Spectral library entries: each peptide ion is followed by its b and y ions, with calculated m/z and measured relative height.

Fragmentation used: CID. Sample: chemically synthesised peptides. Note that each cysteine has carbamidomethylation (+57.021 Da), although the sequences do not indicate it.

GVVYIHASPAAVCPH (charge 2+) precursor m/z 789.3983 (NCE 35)
253.130=168 [y2]
256.166=40 [b3]
376.181=9 [y7 2+]
413.160=170 [y3]
414.224=62 [b8 2+]
419.229=124 [b4]
419.697=20 [y8 2+]
455.216=6 [y9 2+]
498.269=26 [b10 2+]
512.229=95 [y4]
523.745=191 [y10 2+]
532.313=135 [b5]
580.287=130 [y11 2+]
583.266=144 [y5]
583.322=144 [b12 2+]
654.303=90 [y6]
661.819=287 [y12 2+]
663.337=22 [b13 2+]
669.372=352 [b6]
711.353=240 [y13 2+]
711.864=240 [b14 2+]
740.409=648 [b7]
751.356=722 [y7]
760.888=78 [y14 2+]
827.441=520 [b8]
838.388=744 [y8]
909.425=654 [y9]
924.494=29 [b9]
995.531=139 [b10]
1046.484=1000 [y10]
1066.568=189 [b11]
1159.568=154 [y11]
1165.636=577 [b12]
1322.631=57 [y12]
1325.667=579 [b13]
1421.699=70 [y13]
1422.720=94 [b14]

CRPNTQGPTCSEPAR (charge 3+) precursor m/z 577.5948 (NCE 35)
172.108=2 [y3 2+]
175.119=21 [y1]
207.600=5 [b3 2+]
246.156=19 [y2]
264.621=11 [b4 2+]
280.145=3 [y5 2+]
315.145=112 [b5 2+]
317.139=142 [b2]
343.209=426 [y3]
360.161=49 [y6 2+]
379.174=329 [b6 2+]
407.685=318 [b7 2+]
414.192=20 [b3]
456.211=26 [b8 2+]
459.211=901 [y8 2+]
472.251=211 [y4]
487.722=1000 [y9 2+]
506.735=217 [b9 2+]
528.235=141 [b4]
551.751=119 [y10 2+]
559.283=868 [y5]
586.750=134 [b10 2+]
602.275=49 [y11 2+]
629.282=96 [b5]
630.266=166 [b11 2+]
659.296=6 [y12 2+]
694.788=492 [b12 2+]
707.823=291 [y13 2+]
719.314=230 [y6]
743.314=25 [b13 2+]
757.341=664 [b6]
778.833=104 [b14 2+]
814.362=497 [b7]
820.362=52 [y7]
911.415=9 [b8]
917.415=213 [y8]
974.436=311 [y9]
1012.463=24 [b9]
1102.495=7 [y10]

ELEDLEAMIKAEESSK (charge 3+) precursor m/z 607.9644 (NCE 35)
234.145=7 [y2]
243.134=15 [b2]
290.135=1 [y5 2+]
321.177=20 [y3]
372.177=5 [b3]
389.701=153 [y7 2+]
446.243=125 [y8 2+]
450.219=32 [y4]
487.203=6 [b4]
511.763=200 [y9 2+]
547.282=390 [y10 2+]
579.262=81 [y5]
586.797=12 [b10 2+]
600.288=8 [b5]
611.803=110 [y11 2+]
622.316=1 [b11 2+]
650.299=229 [y6]
668.345=451 [y12 2+]
725.858=1000 [y13 2+]
729.330=5 [b6]
778.394=72 [y7]
790.380=464 [y14 2+]
800.367=1 [b7]
838.390=4 [b15 2+]
846.922=6 [y15 2+]
891.478=24 [y8]
931.408=1 [b8]
1022.519=7 [y9]
1044.492=3 [b9]
1335.682=1 [y12]

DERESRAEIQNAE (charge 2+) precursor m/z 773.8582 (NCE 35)
219.098=3 [y2]
245.077=12 [b2]
333.140=14 [y3]
387.180=18 [b6 2+]
401.178=15 [b3]
461.199=9 [y4]
487.220=23 [b8 2+]
509.252=15 [y9 2+]
530.221=40 [b4]
543.762=47 [b9 2+]
574.283=20 [y5]
607.792=81 [b10 2+]
617.253=20 [b5]
651.823=175 [y11 2+]
664.813=81 [b11 2+]
700.332=315 [b12 2+]
703.326=42 [y6]
716.345=1000 [y12 2+]
844.391=20 [b7]
930.464=26 [y8]
973.433=27 [b8]
1017.496=82 [y9]
1086.517=25 [b9]
1146.539=35 [y10]
1214.576=9 [b10]
1302.640=9 [y11]
1328.619=7 [b11]
1399.656=5 [b12]

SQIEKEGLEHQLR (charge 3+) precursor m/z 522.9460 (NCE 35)
175.119=32 [y1]
208.634=1 [y3 2+]
216.098=271 [b2]
277.164=75 [y4 2+]
288.203=53 [y2]
329.182=49 [b3]
341.685=28 [y5 2+]
358.185=7 [b6 2+]
386.695=14 [b7 2+]
398.227=78 [y6 2+]
416.262=118 [y3]
426.738=82 [y7 2+]
443.237=13 [b8 2+]
458.225=68 [b4]
491.259=114 [y8 2+]
507.759=64 [b9 2+]
553.320=160 [y4]
555.307=321 [y9 2+]
576.288=63 [b10 2+]
586.320=8 [b5]
619.828=463 [y10 2+]
640.318=70 [b11 2+]
676.370=1000 [y11 2+]
682.363=94 [y5]
696.859=21 [b12 2+]
715.362=49 [b6]
740.399=17 [y12 2+]
772.384=17 [b7]
795.447=36 [y6]
852.469=40 [y7]
885.468=17 [b8]
981.511=28 [y8]
1014.510=29 [b9]
1109.606=1 [y9]
1151.569=1 [b10]

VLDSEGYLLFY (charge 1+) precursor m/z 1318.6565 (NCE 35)
544.261=27 [b5]
555.318=7 [y4]
601.283=9 [b6]
718.381=15 [y5]
764.346=122 [b7]
775.403=60 [y6]
877.430=433 [b8]
904.445=18 [y7]
990.514=781 [b9]
991.477=67 [y8]
1106.504=7 [y9]
1137.583=1000 [b10]

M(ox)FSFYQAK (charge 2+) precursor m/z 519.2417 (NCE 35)
147.113=9 [y1]
218.150=110 [y2]
255.140=13 [y4 2+]
295.111=575 [b2]
346.208=147 [y3]
372.190=31 [y6 2+]
382.143=238 [b3]
445.724=29 [y7 2+]
509.272=1000 [y4]
529.212=56 [b4]
656.340=535 [y5]
692.275=60 [b5]
743.372=934 [y6]
820.333=84 [b6]
890.441=82 [y7]
891.371=166 [b7]

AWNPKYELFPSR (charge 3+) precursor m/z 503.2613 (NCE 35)
175.119=18 [y1]
180.106=49 [y3 2+]
253.640=90 [y4 2+]
258.124=359 [b2]
262.151=27 [y2]
299.161=5 [b5 2+]
310.182=26 [y5 2+]
359.204=661 [y3]
372.167=145 [b3]
380.692=7 [b6 2+]
445.214=71 [b7 2+]
456.235=14 [y7 2+]
469.219=11 [b4]
506.272=5 [y4]
520.282=33 [y8 2+]
568.809=421 [y9 2+]
575.290=285 [b9 2+]
597.314=11 [b5]
619.356=60 [y5]
623.816=9 [b10 2+]
625.830=1000 [y10 2+]
667.332=8 [b11 2+]
718.870=11 [y11 2+]
748.399=5 [y6]
760.378=21 [b6]
889.420=49 [b7]
911.462=7 [y7]
1002.504=131 [b8]
1149.573=22 [b9]

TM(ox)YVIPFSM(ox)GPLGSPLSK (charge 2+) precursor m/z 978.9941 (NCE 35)
347.229=1 [y3]
412.154=73 [b3]
428.250=3 [y9 2+]
444.282=49 [y4]
511.222=174 [b4]
531.314=16 [y5]
545.284=3 [y11 2+]
588.335=38 [y6]
624.306=265 [b5]
667.345=43 [y13 2+]
701.419=2 [y7]
721.359=4 [b6]
723.887=27 [y14 2+]
773.421=7 [y15 2+]
798.472=19 [y8]
854.953=26 [y16 2+]
855.493=92 [y9]
868.427=35 [b7]
928.470=5 [y17 2+]
955.459=22 [b8]
1002.529=21 [y10]
1089.561=52 [y11]
1102.495=21 [b9]
1159.516=11 [b10]
1236.629=13 [y12]
1256.569=3 [b11]
1333.682=1000 [y13]
1369.653=32 [b12]
1426.675=16 [b13]
1446.766=127 [y14]
1513.707=34 [b14]
1545.834=17 [y15]
1610.759=10 [b15]
1708.898=13 [y16]
1723.843=9 [b16]
1810.875=6 [b17]

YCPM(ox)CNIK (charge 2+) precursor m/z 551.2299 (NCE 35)
260.197=3 [y2]
324.101=360 [b2]
341.157=1 [y5 2+]
374.240=4 [y3]
389.683=73 [y6 2+]
421.154=2 [b3]
469.698=34 [y7 2+]
534.270=31 [y4]
568.189=5 [b4]
681.306=6 [y5]
728.220=4 [b5]
778.359=1000 [y6]
842.263=4 [b6]
938.389=5 [y7]
955.347=20 [b7]